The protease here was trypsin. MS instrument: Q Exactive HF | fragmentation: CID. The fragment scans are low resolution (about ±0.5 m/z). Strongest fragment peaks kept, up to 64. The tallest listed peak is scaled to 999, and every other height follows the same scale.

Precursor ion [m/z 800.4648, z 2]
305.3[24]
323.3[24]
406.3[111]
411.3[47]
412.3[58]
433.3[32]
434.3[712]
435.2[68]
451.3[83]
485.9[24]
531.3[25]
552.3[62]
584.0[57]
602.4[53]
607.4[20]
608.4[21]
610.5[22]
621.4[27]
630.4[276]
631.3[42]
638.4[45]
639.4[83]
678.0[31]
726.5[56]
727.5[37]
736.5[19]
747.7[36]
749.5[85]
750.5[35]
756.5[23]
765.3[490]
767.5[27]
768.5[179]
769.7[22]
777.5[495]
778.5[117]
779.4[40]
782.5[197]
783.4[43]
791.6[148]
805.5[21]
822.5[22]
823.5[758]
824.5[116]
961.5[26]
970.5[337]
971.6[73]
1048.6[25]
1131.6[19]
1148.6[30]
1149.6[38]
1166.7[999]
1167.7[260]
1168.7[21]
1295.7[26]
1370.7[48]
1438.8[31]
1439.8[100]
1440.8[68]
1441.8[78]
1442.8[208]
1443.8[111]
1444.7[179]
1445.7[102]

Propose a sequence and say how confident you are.
[TMTpro]-EPVFPSSTK[TMTpro] 99%

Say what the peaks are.
* 406.3 = a1+
* 412.3 = y5++
* 433.3 = y1-H2O+
* 434.3 = b1+
* 435.2 = b1+ isotope
* 451.3 = y1+
* 485.9 = y6++
* 531.3 = b2+
* 552.3 = y2+
* 584.0 = y8++
* 602.4 = a3+
* 621.4 = y3-H2O+
* 630.4 = b3+
* 631.3 = b3+ isotope
* 639.4 = y3+
* 726.5 = y4+
* 749.5 = a4+
* 777.5 = b4+
* 778.5 = b4+ isotope
* 791.6 = precursor-H2O++
* 805.5 = y5-H2O+
* 823.5 = y5+
* 824.5 = y5+ isotope
* 961.5 = b6+
* 970.5 = y6+
* 971.6 = y6+ isotope
* 1048.6 = b7+
* 1131.6 = b8-H2O+
* 1148.6 = y8-H2O+
* 1149.6 = b8+
* 1166.7 = y8+
* 1167.7 = y8+ isotope

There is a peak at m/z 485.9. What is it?
The signal at m/z 485.9 corresponds to y6++, namely the last 6 residues (FPSSTK), charge 2+.

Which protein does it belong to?
DNA excision repair protein ERCC-6-like (ERCC6L, Q2NKX8), residues 733 to 741.